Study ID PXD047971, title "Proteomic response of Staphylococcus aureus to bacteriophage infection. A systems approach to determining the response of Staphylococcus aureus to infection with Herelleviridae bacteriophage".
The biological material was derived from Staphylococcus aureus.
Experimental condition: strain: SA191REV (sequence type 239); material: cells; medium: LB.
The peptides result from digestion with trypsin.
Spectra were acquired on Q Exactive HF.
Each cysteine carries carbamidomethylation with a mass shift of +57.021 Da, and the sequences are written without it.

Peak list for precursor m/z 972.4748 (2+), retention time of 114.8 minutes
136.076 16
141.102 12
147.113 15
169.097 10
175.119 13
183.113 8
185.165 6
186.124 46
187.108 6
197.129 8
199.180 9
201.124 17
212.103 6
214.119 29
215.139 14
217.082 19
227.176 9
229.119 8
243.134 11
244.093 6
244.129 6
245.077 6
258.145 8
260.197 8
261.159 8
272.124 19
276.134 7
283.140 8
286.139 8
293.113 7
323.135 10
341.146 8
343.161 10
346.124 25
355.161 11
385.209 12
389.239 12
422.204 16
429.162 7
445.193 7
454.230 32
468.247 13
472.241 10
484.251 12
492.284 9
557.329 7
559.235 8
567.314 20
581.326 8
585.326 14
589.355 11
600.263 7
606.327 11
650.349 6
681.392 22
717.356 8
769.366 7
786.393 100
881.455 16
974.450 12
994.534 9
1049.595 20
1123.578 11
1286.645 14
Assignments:
* 136.076 = imm(Y)
* 147.113 = y1
* 186.124 = a2
* 214.119 = b2
* 260.197 = y2
* 283.140 = b3-18
* 346.124 = internal SEE
* 445.193 = internal VSEE
* 492.284 = y4
* 559.235 = b5
* 606.327 = y5
* 717.356 = y6-17
* 881.455 = y7
* 994.534 = y8
* 1123.578 = y9
* 1286.645 = y10
Best match: NVSEEVYEIFQNTMLK
Probability: 99%
Other contenders: none found
Mods: none
Elemental formula: C86H134N20O29S
Mass error: +0.2 ppm
Matched intensity: 28%
Backbone bonds with an ion: 10 of 15
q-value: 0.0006
Source protein: Transketolase (tkt, P66962)
Residues: 286-301
Measured neutral mass: 1942.935 Da
Residues the ladder does not order: N1-V2, S3-E5, F10-Q11, T13-M14